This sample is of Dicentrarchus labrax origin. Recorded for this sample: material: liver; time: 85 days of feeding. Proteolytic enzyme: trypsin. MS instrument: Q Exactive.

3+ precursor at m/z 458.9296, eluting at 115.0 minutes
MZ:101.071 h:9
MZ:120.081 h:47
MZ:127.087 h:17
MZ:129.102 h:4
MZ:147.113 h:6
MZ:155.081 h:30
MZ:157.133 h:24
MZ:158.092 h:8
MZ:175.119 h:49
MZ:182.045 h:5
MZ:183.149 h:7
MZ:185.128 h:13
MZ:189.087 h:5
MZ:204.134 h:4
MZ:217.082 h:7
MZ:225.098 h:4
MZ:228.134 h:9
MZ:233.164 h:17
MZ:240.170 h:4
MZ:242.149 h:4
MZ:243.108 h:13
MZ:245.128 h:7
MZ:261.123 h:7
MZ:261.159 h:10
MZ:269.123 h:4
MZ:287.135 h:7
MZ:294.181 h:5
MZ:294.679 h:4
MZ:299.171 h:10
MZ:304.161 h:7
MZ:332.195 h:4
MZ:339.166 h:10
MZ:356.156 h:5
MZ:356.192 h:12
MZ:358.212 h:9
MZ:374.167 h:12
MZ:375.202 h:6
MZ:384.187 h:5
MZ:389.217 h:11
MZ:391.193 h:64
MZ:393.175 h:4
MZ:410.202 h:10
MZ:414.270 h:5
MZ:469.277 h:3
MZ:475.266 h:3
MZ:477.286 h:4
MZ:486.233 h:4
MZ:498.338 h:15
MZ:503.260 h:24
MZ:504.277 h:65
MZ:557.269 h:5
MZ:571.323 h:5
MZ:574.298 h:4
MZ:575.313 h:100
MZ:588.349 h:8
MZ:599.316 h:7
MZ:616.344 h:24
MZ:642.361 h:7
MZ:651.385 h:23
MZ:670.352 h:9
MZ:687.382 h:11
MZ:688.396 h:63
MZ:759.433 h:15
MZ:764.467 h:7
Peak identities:
- 575.313: y5
- 504.277: y4
- 391.193: y3
- 688.396: y6
- 175.119: y1
- 120.081: F immonium
- 503.260: b4
- 616.344: b5
- 157.133: internal LA-CO
- 233.164: a2
- 759.433: y7
- 243.108: internal QN
- 185.128: internal LA
- 356.192: internal LQN
- 374.167: y3-NH3
- 687.382: b6
- 389.217: b3
- 299.171: internal NLA
- 261.159: b2
- 228.134: internal NL
- 670.352: b6-NH3
- 101.071: Q immonium
- 158.092: y1-NH3
- 588.349: a5
- 217.082: internal SE
- 304.161: y2
- 599.316: b5-NH3
- 287.135: y2-NH3
- 189.087: internal SE-CO
- 486.233: b4-NH3
- 242.149: internal LQ
- 475.266: a4
- 469.277: internal LQNL
Putative IDs:
  FLQNLALALSER - 99%
Elemental formula: C62H103N17O18
Monoisotopic mass: 1373.7667 Da
Error: +0.2 ppm
Intensity explained: 74%
Backbone bonds with an ion: 10 of 11
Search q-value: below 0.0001
Source protein: Globin domain-containing protein (LOC127357144, A0A8P4KR17)
Position in protein: 144-155
Organism: Dicentrarchus labrax
Measured neutral mass: 1373.767 Da